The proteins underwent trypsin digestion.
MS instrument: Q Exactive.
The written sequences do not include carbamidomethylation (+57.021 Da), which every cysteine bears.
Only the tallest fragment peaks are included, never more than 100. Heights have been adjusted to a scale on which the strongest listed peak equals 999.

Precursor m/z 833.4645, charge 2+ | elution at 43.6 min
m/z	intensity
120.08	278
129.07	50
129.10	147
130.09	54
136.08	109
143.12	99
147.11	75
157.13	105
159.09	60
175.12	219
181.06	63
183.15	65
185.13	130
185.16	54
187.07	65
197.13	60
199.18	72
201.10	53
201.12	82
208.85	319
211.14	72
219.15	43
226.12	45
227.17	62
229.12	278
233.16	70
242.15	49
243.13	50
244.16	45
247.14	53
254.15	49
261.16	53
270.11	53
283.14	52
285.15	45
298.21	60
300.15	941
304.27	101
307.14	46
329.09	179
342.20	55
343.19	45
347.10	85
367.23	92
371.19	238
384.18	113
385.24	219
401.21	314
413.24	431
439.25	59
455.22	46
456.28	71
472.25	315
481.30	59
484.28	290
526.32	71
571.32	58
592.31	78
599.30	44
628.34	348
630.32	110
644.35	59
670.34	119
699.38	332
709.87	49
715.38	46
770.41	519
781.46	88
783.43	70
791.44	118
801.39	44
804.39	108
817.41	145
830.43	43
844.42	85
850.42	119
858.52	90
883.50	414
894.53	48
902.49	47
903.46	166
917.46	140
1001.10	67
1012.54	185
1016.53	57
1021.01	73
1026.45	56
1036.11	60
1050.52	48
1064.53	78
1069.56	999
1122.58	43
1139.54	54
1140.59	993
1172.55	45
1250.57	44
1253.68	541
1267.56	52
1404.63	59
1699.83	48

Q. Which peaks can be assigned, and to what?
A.
| m/z | ion |
|---|---|
| 1069.56 | y11 |
| 1140.59 | y12 |
| 300.15 | b3 |
| 1253.68 | y13 |
| 770.41 | y8 |
| 413.24 | b4 |
| 883.50 | y9 |
| 628.34 | y6 |
| 699.38 | y7 |
| 472.25 | y4 |
| 401.21 | y3 |
| 229.12 | b2 |
| 371.19 | int LAGE |
| 385.24 | a4 |
| 175.12 | y1 |
| 1012.54 | y10 |
| 185.13 | int AI |
| 384.18 | y3-NH3 |
| 157.13 | int AI-CO |
| 201.12 | a2 |
| 199.18 | int IL-CO |
| 526.32 | b5 |
| 783.43 | b8 |
| 187.07 | int DA |
| 227.17 | int IL |
| 298.21 | int AIL |
| 571.32 | y5 |
| 129.07 | int AG |
| 243.13 | int EL |
| 242.15 | int LAG |
| 455.22 | y4-NH3 |

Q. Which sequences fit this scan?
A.
- IDAILAGELAAGVAPER [secure]